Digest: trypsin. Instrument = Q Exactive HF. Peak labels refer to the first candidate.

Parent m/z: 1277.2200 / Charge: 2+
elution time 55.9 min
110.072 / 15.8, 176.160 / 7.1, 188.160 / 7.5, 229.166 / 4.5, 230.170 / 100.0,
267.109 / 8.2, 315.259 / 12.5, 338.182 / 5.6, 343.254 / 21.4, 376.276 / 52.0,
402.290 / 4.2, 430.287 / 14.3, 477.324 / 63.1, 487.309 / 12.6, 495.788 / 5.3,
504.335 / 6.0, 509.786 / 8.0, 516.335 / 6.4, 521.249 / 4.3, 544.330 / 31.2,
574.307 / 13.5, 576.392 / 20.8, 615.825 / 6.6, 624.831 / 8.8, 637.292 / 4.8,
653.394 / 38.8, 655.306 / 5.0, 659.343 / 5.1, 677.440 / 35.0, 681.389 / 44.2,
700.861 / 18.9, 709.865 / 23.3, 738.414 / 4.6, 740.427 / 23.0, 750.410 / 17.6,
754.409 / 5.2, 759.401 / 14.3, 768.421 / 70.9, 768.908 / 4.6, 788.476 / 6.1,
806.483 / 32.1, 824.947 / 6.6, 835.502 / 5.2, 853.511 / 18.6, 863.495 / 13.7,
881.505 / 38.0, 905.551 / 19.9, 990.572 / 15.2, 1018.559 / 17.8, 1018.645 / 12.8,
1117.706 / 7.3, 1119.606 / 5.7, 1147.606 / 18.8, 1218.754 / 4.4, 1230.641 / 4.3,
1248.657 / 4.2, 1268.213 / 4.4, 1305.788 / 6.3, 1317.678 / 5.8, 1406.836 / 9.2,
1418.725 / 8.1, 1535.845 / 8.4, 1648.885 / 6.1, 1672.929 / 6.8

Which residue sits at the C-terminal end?
Lysine, written K.

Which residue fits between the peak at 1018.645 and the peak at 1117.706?
That is a gap of 99.061, so it matches valine (V) (residue mass 99.068).

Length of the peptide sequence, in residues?
Peptide length = 20 residues.

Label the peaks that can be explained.
y_1 = 376.28, y_2 = 477.32, y_3 = 576.39, y_4 = 677.44, y_5 = 806.48, y_6 = 905.55, y_7 = 1018.65, y_8 = 1117.71, y_9 = 1218.75, y_10 = 1305.79, y_10(2+) = 653.39, y_11 = 1406.84, y_13 = 1672.93, b_1 = 343.25, b_2 = 430.29, b_3 = 487.31, b_4 = 544.33, b_5 = 681.39, b_6 = 768.42, b_7 = 881.51, b_8 = 1018.56, b_9 = 1147.61, b_10 = 1248.66, b_10(2+) = 624.83, b_14 = 1648.89, b_14(2+) = 824.95, y_5-H2O = 788.48, b_6-H2O = 750.41, b_7-H2O = 863.50, b_10-H2O = 1230.64, b_10-H2O(2+) = 615.83, b_11-H2O = 1317.68, b_11-H2O(2+) = 659.34, b_12-H2O = 1418.73, b_12-H2O(2+) = 709.87, b_13-H2O(2+) = 759.40, a_1 = 315.26, a_2 = 402.29, a_4 = 516.34, a_6 = 740.43, a_7 = 853.51, a_8 = 990.57, a_9 = 1119.61, prec-H2O(2+) = 1268.21, internal HE = 267.11, internal HSL = 338.18, imm H = 110.07, cleaved tag = 230.17

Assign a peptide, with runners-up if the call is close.
1) (tmt)-LSGGHSLHETSTVLVETVTK(tmt) (0.99)

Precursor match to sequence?
By calculation the m/z is 1277.2181, which means an error of +1.5 ppm.

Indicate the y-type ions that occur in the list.
y1, y2, y3, y4, y5, y6, y7, y8, y9, y10, y11 and y13.

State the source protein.
Filamin-C (Flnc, Q8VHX6), residues 2598 to 2617.

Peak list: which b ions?
b1, b2, b3, b4, b5, b6, b7, b8, b9, b10 and b14.